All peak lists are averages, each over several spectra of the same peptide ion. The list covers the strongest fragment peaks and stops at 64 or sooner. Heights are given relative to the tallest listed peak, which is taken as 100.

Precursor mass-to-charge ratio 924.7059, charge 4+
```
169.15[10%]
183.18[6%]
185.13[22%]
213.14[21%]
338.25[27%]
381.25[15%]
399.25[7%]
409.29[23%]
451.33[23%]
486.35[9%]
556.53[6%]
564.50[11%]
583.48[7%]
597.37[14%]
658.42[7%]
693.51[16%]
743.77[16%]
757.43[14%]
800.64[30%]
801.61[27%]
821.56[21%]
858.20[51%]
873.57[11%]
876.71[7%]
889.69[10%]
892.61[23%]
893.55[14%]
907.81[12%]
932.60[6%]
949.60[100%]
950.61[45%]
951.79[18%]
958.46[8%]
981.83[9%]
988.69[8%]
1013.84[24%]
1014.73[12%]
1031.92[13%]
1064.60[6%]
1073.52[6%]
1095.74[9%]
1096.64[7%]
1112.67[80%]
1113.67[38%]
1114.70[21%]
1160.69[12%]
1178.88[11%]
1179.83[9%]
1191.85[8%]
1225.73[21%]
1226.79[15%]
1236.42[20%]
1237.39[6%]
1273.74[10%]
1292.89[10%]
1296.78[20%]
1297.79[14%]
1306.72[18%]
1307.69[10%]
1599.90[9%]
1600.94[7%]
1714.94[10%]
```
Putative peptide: DPPVPTFPHHEFAEIPDVSDTAALYGAQELLYR (prob. 0.99)
Intensity explained: 70%
Backbone bonds with an ion: 18 of 32
Stretches of unproven order: D1-P2, P3-V4, T6-F7, P8-H9, H10-I15, P16-V18, S19-D20, T21-A22, Y32-R33
Annotation: a2 (185.13), b2 (213.14), y2 (338.25), a4 (381.25), b4 (409.29), y3 (451.33), y4 (564.50), y5 (693.51), b20+++ (743.77), b22+++ (800.64), y6 (821.56), b15++ (858.20), y16-H2O++ (876.71), y7 (892.61), y7 13C (893.55), y8-NH3 (932.60), y8 (949.60), y8 13C (950.61), y26+++ (981.83), b9 (988.69), b18++ (1013.84), y28+++ (1064.60), y9 (1112.67), y9 13C (1113.67), b22-H2O++ (1191.85), y10 (1225.73), y10 13C (1226.79), b23++ (1236.42), b24++ (1292.89), y11 (1296.78), y11 13C (1297.79), b15 (1714.94)

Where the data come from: The sample derives from Zea mays. Tandem mass spectra were obtained by HCD. Fragment tolerance: 0.5 m/z.